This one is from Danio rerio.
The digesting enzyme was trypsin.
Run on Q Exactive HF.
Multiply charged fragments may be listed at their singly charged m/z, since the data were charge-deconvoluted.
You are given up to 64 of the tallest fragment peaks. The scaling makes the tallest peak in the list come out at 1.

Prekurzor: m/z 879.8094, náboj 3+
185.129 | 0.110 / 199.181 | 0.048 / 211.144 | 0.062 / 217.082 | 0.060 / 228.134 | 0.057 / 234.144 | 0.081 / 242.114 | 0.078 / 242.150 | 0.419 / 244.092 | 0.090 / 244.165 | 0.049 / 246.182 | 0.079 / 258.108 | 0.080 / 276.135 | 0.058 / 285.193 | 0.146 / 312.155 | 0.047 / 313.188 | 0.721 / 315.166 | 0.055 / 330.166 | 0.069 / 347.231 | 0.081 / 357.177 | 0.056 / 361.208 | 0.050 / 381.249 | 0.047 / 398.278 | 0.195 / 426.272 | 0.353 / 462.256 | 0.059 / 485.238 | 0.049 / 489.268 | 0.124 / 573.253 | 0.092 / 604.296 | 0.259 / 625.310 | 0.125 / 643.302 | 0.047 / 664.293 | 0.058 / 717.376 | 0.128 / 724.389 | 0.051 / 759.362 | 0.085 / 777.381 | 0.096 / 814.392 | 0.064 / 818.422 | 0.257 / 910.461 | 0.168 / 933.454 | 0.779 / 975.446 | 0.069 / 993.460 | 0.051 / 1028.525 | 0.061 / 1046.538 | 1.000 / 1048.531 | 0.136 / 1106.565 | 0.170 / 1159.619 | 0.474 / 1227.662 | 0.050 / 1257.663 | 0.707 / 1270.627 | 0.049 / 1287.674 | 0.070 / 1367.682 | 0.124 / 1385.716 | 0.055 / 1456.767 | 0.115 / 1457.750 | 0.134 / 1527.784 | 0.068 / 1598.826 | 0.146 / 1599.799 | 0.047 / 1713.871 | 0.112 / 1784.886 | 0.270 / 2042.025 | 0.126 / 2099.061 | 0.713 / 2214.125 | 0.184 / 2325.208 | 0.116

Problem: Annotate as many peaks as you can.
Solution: 185.129 (b2); 211.144 (int PL); 234.144 (y2); 242.150 (b3); 258.108 (int ADA); 285.193 (a4); 313.188 (b4); 315.166 (int GSAV); 347.231 (y3); 357.177 (int AVAD); 398.278 (a5); 426.272 (b5); 462.256 (y4); 625.310 (y5); 724.389 (y6); 910.461 (y7); 1106.565 (y21^2); 1257.663 (y10); 1385.716 (y11); 1456.767 (y12); 1527.784 (y13); 1598.826 (y14); 1713.871 (y15); 1784.886 (y16); 2042.025 (y19); 2099.061 (y20); 2325.208 (y22)

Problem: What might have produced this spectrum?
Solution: AIGAIIGSAVADAAAQPLHWVYDLSK (near certain)

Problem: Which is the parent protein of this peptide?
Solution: Selenoprotein J (selenoj, A0A8M1NUZ2), residues 9 to 34.

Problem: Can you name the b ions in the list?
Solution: b2, b3, b4 and b5.

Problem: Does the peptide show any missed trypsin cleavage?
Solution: No site was missed.